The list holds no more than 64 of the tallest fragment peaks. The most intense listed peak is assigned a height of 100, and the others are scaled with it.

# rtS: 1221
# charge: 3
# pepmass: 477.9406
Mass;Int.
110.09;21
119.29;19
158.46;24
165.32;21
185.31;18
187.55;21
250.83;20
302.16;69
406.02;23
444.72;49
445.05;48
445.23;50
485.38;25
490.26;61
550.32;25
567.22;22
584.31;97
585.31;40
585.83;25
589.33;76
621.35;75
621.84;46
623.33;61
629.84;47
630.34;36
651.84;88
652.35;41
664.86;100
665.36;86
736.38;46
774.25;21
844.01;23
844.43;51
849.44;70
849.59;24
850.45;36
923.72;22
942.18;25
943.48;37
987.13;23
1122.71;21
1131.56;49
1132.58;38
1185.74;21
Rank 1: SSAARVFIKPGNGK
How sure: 0.99
Mods: none
Chemical formula: C63H106N20O18
Precursor error: +0.4 ppm
Share of listed intensity explained: 51%
Bond coverage: 11 of 13
Protein: Small ribosomal subunit protein uS9 (rpsI, P0A7X5)
Protein's organism: Escherichia coli
Ions assigned:
302.16	z3
584.31	z6
844.43	z8
943.48	z9
550.32	z10 2+
585.83	z11 2+
621.35	z12 2+
664.86	z13 2+
490.26	c5
589.33	c6
736.38	c7
849.44	c8
1131.56	c11
623.33	c12 2+
651.84	c13 2+

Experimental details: Taxonomy: Escherichia coli. The sample was digested using trypsin. Measured on LTQ Orbitrap Elite (ETD). Fragment m/z values are accurate only to about 0.5.